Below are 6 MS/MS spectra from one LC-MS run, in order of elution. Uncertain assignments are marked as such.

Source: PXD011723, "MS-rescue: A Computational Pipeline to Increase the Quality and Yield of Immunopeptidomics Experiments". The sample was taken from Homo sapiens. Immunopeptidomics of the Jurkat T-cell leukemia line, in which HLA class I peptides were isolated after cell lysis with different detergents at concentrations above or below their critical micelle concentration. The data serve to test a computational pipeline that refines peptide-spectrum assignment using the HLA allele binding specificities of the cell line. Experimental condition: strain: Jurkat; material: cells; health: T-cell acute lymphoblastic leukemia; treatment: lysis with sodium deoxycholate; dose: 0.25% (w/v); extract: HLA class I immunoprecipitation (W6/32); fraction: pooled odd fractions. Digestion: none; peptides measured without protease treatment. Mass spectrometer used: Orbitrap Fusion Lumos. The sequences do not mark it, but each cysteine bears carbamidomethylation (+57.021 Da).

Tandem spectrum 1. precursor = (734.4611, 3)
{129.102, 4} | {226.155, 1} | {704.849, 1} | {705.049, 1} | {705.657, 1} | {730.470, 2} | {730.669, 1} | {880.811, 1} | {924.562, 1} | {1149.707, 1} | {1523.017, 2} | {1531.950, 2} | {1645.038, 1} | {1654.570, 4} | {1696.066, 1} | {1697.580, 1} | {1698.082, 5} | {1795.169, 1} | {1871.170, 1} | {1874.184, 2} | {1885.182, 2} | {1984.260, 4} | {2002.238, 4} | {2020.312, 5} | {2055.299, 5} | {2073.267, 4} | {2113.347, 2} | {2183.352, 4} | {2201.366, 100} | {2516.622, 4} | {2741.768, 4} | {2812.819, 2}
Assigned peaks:
y19	1874.184
y21	2002.238
y22	2073.267
b16	1531.950
b19	1885.182
b20	1984.260
b21	2055.299
parent	2201.366
Ranking:
  KAGAAKPRKPAGAAKKPKKVAGA (prob. 0.90)

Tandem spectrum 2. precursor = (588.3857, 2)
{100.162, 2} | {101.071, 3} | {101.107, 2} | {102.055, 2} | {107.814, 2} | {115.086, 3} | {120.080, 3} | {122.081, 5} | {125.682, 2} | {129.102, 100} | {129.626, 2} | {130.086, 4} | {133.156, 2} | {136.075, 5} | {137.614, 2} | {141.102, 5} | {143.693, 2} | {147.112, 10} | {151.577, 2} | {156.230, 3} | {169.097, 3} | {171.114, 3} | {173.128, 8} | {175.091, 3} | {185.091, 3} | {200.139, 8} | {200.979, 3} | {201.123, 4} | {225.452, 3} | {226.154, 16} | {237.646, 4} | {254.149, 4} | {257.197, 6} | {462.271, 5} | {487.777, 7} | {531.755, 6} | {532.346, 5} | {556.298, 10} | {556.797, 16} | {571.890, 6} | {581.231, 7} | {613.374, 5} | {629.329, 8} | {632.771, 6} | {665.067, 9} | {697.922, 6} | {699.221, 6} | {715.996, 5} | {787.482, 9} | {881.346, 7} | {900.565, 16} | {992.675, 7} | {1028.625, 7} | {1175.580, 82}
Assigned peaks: none made
Ranking: not identified

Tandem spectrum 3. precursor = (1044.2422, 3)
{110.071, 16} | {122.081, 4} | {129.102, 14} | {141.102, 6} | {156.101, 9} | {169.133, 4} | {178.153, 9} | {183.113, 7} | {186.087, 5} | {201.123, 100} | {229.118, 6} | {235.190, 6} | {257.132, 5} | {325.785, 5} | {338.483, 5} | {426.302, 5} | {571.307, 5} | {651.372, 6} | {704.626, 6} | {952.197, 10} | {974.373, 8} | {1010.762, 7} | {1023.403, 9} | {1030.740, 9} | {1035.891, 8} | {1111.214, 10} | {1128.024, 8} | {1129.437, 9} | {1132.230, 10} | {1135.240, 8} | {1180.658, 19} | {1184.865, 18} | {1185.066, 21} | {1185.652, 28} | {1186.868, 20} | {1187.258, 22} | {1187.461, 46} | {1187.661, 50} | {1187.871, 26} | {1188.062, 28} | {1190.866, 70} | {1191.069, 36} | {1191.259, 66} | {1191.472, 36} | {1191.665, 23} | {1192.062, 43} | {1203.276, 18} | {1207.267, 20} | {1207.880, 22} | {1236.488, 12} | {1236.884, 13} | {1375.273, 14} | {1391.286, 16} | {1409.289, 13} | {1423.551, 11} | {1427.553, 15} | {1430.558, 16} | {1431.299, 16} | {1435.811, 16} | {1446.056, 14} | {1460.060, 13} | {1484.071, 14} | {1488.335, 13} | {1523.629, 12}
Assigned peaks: none made
Ranking: no peptide assigned

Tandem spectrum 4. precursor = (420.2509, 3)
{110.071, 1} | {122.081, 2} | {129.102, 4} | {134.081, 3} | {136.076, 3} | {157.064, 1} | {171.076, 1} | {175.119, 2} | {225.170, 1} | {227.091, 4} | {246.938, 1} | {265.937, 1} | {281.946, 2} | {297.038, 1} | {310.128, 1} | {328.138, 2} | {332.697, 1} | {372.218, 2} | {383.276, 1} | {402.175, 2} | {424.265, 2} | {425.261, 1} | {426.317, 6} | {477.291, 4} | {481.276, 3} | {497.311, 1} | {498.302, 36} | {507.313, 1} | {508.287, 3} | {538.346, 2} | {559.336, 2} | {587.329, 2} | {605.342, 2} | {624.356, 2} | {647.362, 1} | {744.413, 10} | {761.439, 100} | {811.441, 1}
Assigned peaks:
y1	175.119
y4	508.287
y5++	332.697
y6	761.439
b3	383.276
b4	498.302
y5-NH3	647.362
y6-NH3	744.413
b4-NH3	481.276
int(PRGI)	424.265
int(PRGIY)	587.329
immonium Y	136.076
Ranking:
  RILDPRGIYR (prob. 0.95)

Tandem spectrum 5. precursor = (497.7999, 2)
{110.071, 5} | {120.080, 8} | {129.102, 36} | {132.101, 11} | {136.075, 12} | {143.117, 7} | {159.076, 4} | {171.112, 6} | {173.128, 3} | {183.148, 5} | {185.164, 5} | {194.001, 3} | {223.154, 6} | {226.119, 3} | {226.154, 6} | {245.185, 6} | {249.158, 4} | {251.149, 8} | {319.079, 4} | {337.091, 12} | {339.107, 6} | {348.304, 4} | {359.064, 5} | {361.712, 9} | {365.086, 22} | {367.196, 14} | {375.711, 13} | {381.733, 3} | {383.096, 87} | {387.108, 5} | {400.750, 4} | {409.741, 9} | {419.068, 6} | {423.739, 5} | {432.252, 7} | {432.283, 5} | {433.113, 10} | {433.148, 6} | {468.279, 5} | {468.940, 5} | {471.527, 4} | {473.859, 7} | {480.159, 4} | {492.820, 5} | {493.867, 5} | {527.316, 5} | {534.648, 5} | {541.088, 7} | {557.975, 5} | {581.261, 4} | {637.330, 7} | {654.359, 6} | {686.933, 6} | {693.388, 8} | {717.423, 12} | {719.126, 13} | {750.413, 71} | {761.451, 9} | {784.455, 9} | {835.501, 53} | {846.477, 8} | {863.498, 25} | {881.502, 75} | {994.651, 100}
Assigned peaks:
y1	132.101
y2	245.185
y5	527.316
y7	784.455
y8	881.502
b4	468.279
b6	693.388
b7	750.413
b7++	375.711
b8	863.498
b8++	432.252
b7-NH3++	367.196
b8-NH3	846.477
b8-NH3++	423.739
a2	183.148
a8	835.501
int(PKEPQG)	637.330
Ranking:
  LPKEPQGII (prob. 0.90)

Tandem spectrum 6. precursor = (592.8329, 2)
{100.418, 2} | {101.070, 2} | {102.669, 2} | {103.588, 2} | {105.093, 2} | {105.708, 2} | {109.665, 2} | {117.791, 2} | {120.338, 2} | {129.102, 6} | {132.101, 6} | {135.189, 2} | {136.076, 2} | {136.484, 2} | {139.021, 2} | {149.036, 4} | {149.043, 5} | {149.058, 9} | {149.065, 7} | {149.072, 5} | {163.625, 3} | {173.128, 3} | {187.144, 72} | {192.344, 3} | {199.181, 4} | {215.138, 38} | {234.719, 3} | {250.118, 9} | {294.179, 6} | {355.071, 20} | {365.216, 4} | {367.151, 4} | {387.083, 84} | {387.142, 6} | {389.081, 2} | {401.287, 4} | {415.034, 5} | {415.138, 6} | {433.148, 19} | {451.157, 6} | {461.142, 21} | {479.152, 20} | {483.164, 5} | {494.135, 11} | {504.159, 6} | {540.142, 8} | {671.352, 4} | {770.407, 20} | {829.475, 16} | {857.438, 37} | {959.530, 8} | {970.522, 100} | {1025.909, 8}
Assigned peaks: none made
Ranking: unknown